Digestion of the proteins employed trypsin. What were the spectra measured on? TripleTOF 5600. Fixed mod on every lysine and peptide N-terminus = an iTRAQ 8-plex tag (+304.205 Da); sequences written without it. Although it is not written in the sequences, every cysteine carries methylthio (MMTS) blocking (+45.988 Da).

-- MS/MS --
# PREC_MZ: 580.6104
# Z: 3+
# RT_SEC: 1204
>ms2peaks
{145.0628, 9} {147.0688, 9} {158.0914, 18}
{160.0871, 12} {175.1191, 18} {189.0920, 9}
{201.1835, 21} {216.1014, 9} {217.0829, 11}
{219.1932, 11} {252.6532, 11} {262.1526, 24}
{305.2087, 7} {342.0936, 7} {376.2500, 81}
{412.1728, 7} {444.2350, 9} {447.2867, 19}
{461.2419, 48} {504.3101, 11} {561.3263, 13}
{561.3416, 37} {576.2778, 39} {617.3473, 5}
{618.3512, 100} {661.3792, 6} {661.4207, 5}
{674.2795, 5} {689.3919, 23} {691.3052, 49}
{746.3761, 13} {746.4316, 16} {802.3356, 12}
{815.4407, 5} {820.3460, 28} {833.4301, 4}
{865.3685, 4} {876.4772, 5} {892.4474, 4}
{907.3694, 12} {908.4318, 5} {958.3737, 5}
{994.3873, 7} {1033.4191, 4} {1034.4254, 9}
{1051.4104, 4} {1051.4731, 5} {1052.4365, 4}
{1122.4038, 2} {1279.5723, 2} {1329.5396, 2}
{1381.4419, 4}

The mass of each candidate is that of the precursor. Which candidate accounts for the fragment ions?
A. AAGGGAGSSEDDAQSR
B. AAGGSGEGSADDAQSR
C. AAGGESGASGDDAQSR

The answer is A, AAGGGAGSSEDDAQSR.

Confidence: 0.99
Ions assigned: y1-NH3 at 158.09, y1 at 175.12, internal SE at 217.08, y2 at 262.15, b1 at 376.25, b2 at 447.29, y4 at 461.24, b3 at 504.31, b4 at 561.33, y5 at 576.28, b5 at 618.35, y6-NH3 at 674.28, b6 at 689.39, y6 at 691.31, y7-H2O at 802.34, b8-H2O at 815.44, y7 at 820.35, b8 at 833.43, y8 at 907.37, y9 at 994.39, y10-H2O at 1033.42, y10 at 1051.41, b12 at 1279.57